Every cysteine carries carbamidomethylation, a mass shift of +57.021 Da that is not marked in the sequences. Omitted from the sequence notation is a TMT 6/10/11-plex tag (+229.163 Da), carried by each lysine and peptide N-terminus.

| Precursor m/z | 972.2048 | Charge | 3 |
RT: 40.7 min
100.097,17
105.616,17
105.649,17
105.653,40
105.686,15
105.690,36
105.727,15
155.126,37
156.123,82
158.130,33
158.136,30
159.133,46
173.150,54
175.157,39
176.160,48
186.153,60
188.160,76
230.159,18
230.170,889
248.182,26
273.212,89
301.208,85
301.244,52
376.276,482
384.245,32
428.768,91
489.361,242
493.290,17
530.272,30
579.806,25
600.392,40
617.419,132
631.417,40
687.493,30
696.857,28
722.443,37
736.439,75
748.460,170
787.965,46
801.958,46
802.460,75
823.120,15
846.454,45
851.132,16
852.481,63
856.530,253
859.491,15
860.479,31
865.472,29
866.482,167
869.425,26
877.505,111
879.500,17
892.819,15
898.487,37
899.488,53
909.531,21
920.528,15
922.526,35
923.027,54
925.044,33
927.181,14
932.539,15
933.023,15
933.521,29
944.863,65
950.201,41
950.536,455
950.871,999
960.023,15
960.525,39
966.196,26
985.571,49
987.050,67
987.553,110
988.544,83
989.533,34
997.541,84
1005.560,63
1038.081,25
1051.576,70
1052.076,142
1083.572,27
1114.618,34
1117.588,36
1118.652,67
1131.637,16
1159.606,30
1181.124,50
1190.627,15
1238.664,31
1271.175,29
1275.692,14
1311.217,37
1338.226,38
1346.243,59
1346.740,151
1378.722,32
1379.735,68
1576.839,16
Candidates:
#1 AM(+15.99)KDEEKMELQEMQLK picked at isotope +1 - 0.90
Formula: C114[13C]16H221N25[15N]4O38S3 | Calculated monoisotopic mass: 2912.5833 Da | Matched intensity: 62% | Neutral mass: 2913.593 Da (M+1 peak)
What each peak is:
mz,ion
230.170,whole tag
273.212,a1
301.208,b1
376.276,y1
384.245,b2-CH4SO
489.361,y2
600.392,y3-NH3
617.419,y3
748.460,y4
856.530,b4-CH4SO
859.491,y5-H2O
860.479,y5-NH3
877.505,y5
898.487,b9++
920.528,b4
933.023,y11++
933.521,y11++ isotope
950.536,p-CH4SO+++
950.871,p-CH4SO+++ isotope
966.196,p-NH3+++
985.571,b5-CH4SO
987.553,y6-H2O
988.544,y6-NH3
997.541,y12++
1005.560,y6
1083.572,b12++
1114.618,b6-CH4SO
1118.652,y7
1378.722,y9
1379.735,y9 isotope

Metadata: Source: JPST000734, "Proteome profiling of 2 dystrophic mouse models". In terms of species, the sample is from Mus musculus. The protein sample was treated with trypsin for digestion. Acquisition: HCD on Q Exactive.